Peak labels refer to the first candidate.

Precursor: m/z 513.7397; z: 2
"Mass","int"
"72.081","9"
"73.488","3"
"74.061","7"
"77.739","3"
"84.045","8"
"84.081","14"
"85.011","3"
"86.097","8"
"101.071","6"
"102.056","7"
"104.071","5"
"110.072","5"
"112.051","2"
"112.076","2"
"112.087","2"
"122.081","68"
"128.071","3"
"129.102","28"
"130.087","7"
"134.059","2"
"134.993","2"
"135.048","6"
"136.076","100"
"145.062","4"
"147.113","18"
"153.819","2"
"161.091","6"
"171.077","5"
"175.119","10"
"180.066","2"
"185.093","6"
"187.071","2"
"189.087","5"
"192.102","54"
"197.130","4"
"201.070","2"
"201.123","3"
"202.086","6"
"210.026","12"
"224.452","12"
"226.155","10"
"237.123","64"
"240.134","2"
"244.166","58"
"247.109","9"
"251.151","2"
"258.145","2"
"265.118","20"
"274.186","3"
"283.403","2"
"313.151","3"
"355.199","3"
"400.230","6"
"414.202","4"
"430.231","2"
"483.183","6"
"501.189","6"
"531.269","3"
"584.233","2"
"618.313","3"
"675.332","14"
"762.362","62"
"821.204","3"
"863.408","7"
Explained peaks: 74.061 -> immonium T; 84.045 -> immonium E-H2O; 84.081 -> immonium K-NH3; 102.056 -> immonium E; 129.102 -> y1-H2O; 130.087 -> y1-NH3; 136.076 -> immonium Y; 145.062 -> internal-SG; 147.113 -> y1; 161.091 -> internal-TS-CO; 171.077 -> internal-TS-H2O; 187.071 -> internal-GE; 189.087 -> internal-TS; 226.155 -> y2-H2O; 237.123 -> a2; 244.166 -> y2; 247.109 -> b2-H2O; 265.118 -> b2; 355.199 -> y3-H2O; 430.231 -> y4; 531.269 -> y5; 618.313 -> y6; 675.332 -> y7; 762.362 -> y8; 863.408 -> y9
Proposed peptides:
1. YTSGSTGEPK	99%
Mods: none
Formula: C43H67N11O18
Intensity explained: 62%
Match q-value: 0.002
From protein: Long-chain-fatty-acid--CoA ligase 1 (FAA1, P30624)
Species: Saccharomyces cerevisiae

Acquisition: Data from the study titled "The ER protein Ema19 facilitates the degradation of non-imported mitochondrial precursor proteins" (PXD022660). Species in the dataset: Chlamydomonas reinhardtii and Saccharomyces cerevisiae. Sample details: material: cell lysate; medium: full medium with 2% glucose; extract: GFP-Trap co-immunoprecipitation, on-bead tryptic digest. Digestion of the proteins employed trypsin. Mass spectrometer: Q Exactive HF. These are deconvoluted peaks, so an ion of higher charge, the precursor included, can appear at its 1+ m/z.